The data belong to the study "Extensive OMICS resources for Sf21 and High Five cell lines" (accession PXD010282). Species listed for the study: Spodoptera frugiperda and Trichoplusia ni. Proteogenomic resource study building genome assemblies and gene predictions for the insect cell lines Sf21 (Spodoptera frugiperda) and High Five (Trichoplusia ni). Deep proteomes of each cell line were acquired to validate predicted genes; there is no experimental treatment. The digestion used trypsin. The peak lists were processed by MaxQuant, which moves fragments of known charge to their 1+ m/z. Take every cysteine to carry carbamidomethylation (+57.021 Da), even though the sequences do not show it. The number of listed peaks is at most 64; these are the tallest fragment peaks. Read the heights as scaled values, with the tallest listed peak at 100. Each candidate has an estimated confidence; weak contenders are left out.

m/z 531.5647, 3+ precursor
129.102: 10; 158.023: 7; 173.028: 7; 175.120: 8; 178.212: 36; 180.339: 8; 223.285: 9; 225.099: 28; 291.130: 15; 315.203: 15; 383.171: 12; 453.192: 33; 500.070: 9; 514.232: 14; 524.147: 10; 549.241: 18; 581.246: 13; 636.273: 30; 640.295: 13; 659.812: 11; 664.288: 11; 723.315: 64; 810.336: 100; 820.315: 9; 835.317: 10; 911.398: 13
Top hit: HSPMQTTSSSMNER
How sure: almost certain
Molecular formula: C61H101N21O25S2; Calculated monoisotopic mass: 1591.6719 Da; Precursor error: +0.2 ppm; Cleavages seen: 9 of 13; Protein match: Chromodomain-helicase-DNA-binding protein 7 (LOC113501251, A0A7E5WBN9); Taxon: Trichoplusia ni; Order not shown by the fragments: H1-S2, P3-M4, M11-E13
Fragment matches:
175.120  y(1)+
225.099  b(2)+
291.130  b(5)++
383.171  b(7)-H2O++
453.192  b(4)+
549.241  y(4)+
581.246  b(5)+
636.273  y(5)+
664.288  b(6)-H2O+
723.315  y(6)+
810.336  y(7)+
911.398  y(8)+